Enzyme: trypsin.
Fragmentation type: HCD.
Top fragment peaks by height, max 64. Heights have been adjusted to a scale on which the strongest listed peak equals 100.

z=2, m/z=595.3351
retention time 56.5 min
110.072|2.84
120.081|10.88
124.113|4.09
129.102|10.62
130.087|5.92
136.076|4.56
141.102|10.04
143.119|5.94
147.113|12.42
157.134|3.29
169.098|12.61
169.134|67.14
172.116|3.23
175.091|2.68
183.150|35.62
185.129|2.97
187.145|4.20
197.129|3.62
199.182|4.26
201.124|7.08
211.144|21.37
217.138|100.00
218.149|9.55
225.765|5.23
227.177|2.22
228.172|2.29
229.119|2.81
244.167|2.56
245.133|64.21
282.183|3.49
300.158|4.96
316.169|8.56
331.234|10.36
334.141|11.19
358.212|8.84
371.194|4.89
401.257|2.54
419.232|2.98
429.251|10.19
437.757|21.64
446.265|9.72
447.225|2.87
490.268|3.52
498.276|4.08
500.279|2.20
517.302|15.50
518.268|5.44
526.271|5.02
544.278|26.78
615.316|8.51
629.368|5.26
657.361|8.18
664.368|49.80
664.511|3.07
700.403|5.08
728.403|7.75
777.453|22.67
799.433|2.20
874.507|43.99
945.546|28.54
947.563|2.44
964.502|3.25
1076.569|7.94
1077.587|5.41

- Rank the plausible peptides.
  IMAPIFADLAK
Match confidence: 0.99
Alternative assignments: none

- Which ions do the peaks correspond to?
  217.138 [a2], 245.133 [b2], 664.368 [y6], 874.507 [y8], 183.150 [PI-CO internal], 945.546 [y9], 544.278 [PIFAD internal], 777.453 [y7], 437.757 [y8^2], 211.144 [PI internal], 517.302 [y5], 169.098 [AP internal], 147.113 [y1], 334.141 [FAD internal], 120.081 [immonium F], 129.102 [y1-H2O], 331.234 [y3], 429.251 [APIF internal], 141.102 [AP-CO internal], 446.265 [y4], 218.149 [y2], 358.212 [PIF internal], 316.169 [b3], 657.361 [PIFADL internal], 1076.569 [y10], 201.124 [y2-NH3], 130.087 [y1-NH3], 300.158 [ADL internal], 371.194 [ADLA internal], 282.183 [API internal], 157.134 [LA-CO internal], 185.129 [LA internal], 447.225 [IFAD internal], 229.119 [DL internal], 500.279 [y5-NH3]